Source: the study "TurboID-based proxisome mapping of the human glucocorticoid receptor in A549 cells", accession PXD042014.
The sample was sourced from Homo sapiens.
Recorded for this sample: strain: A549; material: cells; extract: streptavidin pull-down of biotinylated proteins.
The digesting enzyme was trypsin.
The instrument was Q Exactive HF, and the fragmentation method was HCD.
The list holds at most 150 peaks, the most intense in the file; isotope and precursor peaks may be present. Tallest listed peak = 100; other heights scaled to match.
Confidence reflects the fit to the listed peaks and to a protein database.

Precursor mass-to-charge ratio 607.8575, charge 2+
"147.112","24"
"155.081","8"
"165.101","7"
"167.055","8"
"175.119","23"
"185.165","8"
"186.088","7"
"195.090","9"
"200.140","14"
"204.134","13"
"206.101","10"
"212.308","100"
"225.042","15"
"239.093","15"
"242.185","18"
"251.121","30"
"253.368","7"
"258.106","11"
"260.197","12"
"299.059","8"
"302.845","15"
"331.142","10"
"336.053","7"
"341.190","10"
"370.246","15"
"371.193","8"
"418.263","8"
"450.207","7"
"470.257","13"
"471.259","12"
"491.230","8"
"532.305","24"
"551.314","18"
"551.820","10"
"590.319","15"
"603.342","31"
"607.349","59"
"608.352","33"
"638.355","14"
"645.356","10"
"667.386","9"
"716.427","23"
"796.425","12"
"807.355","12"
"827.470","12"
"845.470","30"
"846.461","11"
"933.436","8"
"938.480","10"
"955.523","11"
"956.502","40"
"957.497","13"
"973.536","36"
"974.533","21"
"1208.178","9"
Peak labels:
m/z 147.112: y1
m/z 260.197: y2
m/z 716.427: y6
m/z 845.470: y7
m/z 973.536: y8
m/z 242.185: b2
m/z 370.246: b3
m/z 955.523: b8
m/z 827.470: y7-H2O
m/z 956.502: y8-NH3
m/z 938.480: b8-NH3
m/z 371.193: int. LQE
m/z 957.497: y8-NH3 13C
m/z 974.533: y8 13C
Call: KLQEEVDLLK
Estimated confidence: good
Formula: C54H95N13O18 | Calculated monoisotopic mass: 1213.6918 Da | Precursor mass error: +7.1 ppm | Bonds covered: 5 of 9 | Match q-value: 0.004 | Organism: Homo sapiens | Observed mass: 1213.700 Da | Residues the ladder does not order: K1-L2, E5-L8